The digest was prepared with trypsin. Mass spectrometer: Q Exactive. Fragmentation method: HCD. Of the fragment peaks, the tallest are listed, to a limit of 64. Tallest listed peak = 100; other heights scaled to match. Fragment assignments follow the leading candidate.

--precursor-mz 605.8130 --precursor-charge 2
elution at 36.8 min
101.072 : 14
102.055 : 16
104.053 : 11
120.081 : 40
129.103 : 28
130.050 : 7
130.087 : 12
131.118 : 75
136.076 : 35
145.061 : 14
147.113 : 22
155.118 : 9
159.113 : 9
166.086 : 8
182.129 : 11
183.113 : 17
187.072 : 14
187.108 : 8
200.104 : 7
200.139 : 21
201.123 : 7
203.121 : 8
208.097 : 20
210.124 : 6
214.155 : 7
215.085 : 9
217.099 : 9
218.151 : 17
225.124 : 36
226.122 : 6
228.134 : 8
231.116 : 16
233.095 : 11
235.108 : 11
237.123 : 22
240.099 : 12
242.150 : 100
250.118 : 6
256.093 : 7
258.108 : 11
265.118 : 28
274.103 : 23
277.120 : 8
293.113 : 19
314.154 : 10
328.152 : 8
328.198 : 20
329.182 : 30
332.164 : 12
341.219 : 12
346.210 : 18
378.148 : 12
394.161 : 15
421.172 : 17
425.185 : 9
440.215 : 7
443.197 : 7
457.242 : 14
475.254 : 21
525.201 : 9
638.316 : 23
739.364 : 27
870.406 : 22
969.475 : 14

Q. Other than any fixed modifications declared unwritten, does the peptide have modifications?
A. No, none.

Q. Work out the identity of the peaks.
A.
y1 147.113
y2 218.151
y3 346.210
y4 475.254
y5 638.316
y6 739.364
y7 870.406
y8 969.475
b2 242.150
b3 341.219
y1-18 129.103
y1-17 130.087
y2-18 200.139
y2-17 201.123
y3-18 328.198
y3-17 329.182
y4-18 457.242
b2-17 225.124
a2 214.155
int VMT-18 314.154
int VMT 332.164
int TYE 394.161
int YEQ 421.172
int MTYE 525.201
imm Q 101.072
imm E 102.055
imm M 104.053
imm Y 136.076

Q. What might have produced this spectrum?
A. IQVMTYEQAK, probability 99%

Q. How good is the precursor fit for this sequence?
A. The error is +4.2 ppm relative to the theoretical m/z of 605.8105.